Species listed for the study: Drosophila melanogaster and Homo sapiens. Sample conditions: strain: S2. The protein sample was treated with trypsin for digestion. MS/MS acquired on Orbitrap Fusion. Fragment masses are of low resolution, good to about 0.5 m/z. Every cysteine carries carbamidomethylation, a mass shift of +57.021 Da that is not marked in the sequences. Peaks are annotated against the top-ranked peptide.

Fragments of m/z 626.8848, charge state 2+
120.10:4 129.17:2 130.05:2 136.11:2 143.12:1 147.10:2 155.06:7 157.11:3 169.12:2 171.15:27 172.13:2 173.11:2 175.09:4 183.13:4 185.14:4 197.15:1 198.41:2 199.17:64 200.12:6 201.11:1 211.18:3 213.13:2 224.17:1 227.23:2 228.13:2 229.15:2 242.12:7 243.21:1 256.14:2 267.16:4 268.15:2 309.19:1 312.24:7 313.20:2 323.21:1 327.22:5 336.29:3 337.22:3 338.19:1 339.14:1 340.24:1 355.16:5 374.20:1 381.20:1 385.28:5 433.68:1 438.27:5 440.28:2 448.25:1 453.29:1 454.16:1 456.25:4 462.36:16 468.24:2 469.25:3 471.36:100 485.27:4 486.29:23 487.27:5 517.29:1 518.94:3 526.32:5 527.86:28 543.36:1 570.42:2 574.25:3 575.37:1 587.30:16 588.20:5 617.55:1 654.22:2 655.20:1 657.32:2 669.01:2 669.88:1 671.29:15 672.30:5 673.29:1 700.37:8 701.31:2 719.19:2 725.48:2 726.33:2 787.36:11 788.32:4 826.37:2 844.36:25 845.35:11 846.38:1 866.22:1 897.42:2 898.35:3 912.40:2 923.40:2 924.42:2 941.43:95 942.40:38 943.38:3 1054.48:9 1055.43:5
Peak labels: 175.09 [y1], 486.29 [y4], 587.30 [y5], 700.37 [y6], 787.36 [y7], 844.36 [y8], 941.43 [y9], 471.36 [y9++], 1054.48 [y10], 527.86 [y10++], 199.17 [b2], 312.24 [b3], 157.11 [y1-H2O], 469.25 [y4-NH3], 924.42 [y9-NH3], 462.36 [y9-H2O++], 171.15 [a2], 438.27 [a5], 487.27 [y4 isotope], 588.20 [y5 isotope], 701.31 [y6 isotope], 788.32 [y7 isotope], 845.35 [y8 isotope], 942.40 [y9 isotope], 1055.43 [y10 isotope]
Likeliest peptide: VVLPGSLTPLTR 0.99
Modified residues: none | Formula: C57H101N15O16 | Precursor error: -0.0 ppm | Explained intensity: 73% | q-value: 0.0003 | Protein's organism: Drosophila melanogaster | Precursor neutral mass: 1251.755 Da